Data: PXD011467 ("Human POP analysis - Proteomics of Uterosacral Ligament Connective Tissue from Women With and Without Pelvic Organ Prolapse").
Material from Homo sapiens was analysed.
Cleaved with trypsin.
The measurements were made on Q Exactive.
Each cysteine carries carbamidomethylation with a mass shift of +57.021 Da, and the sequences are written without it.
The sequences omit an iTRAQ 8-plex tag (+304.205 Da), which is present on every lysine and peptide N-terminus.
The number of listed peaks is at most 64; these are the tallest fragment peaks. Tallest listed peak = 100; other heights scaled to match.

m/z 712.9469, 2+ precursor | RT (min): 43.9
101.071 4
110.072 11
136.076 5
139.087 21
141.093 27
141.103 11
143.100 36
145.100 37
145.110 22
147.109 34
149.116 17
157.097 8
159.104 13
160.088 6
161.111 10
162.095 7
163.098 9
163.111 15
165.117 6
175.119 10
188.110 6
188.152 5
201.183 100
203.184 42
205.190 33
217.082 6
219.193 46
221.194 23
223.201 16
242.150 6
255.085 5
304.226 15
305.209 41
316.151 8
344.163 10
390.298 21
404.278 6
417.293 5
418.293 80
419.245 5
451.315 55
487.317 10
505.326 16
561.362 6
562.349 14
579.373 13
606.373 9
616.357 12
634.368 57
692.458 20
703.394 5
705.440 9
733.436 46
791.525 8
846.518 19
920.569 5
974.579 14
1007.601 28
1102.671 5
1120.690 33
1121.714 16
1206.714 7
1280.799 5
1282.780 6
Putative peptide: ISEVLQK [99%]
Mods: only the fixed ones
Explained intensity: 41%
Bond coverage: 6 of 6
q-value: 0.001
From protein: Cytoskeleton-associated protein 4 (CKAP4, Q07065)
Organism: Homo sapiens
Neutral mass: 1423.879 Da
Annotation: 418.29 b1 | 634.37 b3 | 451.32 y1 | 733.44 b4 | 305.21 whole tag | 1007.60 y6 | 390.30 a1 | 692.46 y3 | 846.52 b5 | 505.33 b2 | 974.58 b6 | 562.35 y2-NH3 | 579.37 y2 | 616.36 b3-H2O | 487.32 b2-H2O | 606.37 a3 | 705.44 a4 | 791.53 y4 | 316.15 int SEV | 561.36 y2-H2O | 920.57 y5 | 101.07 imm(Q)